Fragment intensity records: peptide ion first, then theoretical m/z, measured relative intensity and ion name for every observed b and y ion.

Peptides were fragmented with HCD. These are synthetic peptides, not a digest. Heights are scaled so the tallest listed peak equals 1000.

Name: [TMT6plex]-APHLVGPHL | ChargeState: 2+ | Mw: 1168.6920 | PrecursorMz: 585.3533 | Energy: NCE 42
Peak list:
#1 869.499, 30 y8
#2 804.493, 90 b6
#3 772.446, 10 y7
#4 747.471, 130 b5
#5 648.403, 390 b4
#6 635.388, 30 y6
#7 535.319, 1000 b3
#8 522.303, 100 y5
#9 519.806, 30 b8(2+)
#10 451.276, 20 b7(2+)
#11 423.235, 200 y4
#12 402.750, 90 b6(2+)
#13 398.260, 210 b2
#14 374.239, 20 b5(2+)
#15 366.214, 160 y3
#16 324.705, 240 b4(2+)
#17 301.207, 560 b1
#18 269.161, 480 y2

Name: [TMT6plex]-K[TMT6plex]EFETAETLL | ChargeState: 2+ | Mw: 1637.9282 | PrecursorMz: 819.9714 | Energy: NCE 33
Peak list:
#1 1394.757, 20 b8
#2 1293.709, 60 b7
#3 1164.667, 30 b6
#4 1093.629, 20 b5
#5 992.582, 30 b4
#6 863.539, 10 b3
#7 754.424, 270 b9(2+)
#8 716.471, 20 b2
#9 697.882, 1000 b8(2+)
#10 647.361, 740 y6
#11 587.428, 20 b1
#12 582.837, 200 b6(2+)
#13 547.318, 130 b5(2+)
#14 346.234, 10 y3
#15 245.186, 60 y2

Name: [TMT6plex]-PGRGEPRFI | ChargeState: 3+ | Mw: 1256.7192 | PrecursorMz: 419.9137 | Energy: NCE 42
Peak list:
#1 823.462, 50 b6
#2 726.410, 50 b5
#3 718.388, 190 y6
#4 532.324, 940 y4
#5 435.271, 60 y3
#6 412.235, 140 b6(2+)
#7 384.244, 470 b2
#8 363.708, 1000 b5(2+)
#9 299.187, 140 b4(2+)
#10 279.170, 140 y2
#11 270.676, 240 b3(2+)
#12 132.102, 200 y1

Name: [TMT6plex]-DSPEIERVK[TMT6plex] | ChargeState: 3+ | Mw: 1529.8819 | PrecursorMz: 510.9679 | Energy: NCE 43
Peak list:
#1 900.451, 120 b6
#2 771.409, 200 b5
#3 658.325, 1000 b4
#4 593.853, 810 y8(2+)
#5 578.314, 40 b8(2+)
#6 550.337, 240 y7(2+)
#7 529.282, 120 b3
#8 528.780, 180 b7(2+)
#9 501.811, 30 y6(2+)
#10 475.344, 570 y2
#11 437.290, 410 y5(2+)
#12 432.229, 690 b2
#13 380.748, 40 y4(2+)
#14 376.276, 940 y1
#15 345.197, 500 b1
#16 316.226, 250 y3(2+)

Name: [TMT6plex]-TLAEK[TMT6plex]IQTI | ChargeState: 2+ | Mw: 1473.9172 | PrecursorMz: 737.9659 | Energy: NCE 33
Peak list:
#1 1144.714, 140 y8
#2 1114.724, 50 b6
#3 1031.630, 130 y7
#4 1001.640, 30 b5
#5 960.593, 100 y6
#6 831.550, 110 y5
#7 672.419, 510 b8(2+)
#8 644.382, 140 b4
#9 621.895, 1000 b7(2+)
#10 557.865, 380 b6(2+)
#11 515.339, 120 b3
#12 501.323, 260 b5(2+)
#13 444.302, 150 b2
#14 361.208, 30 y3
#15 331.218, 220 b1
#16 233.150, 20 y2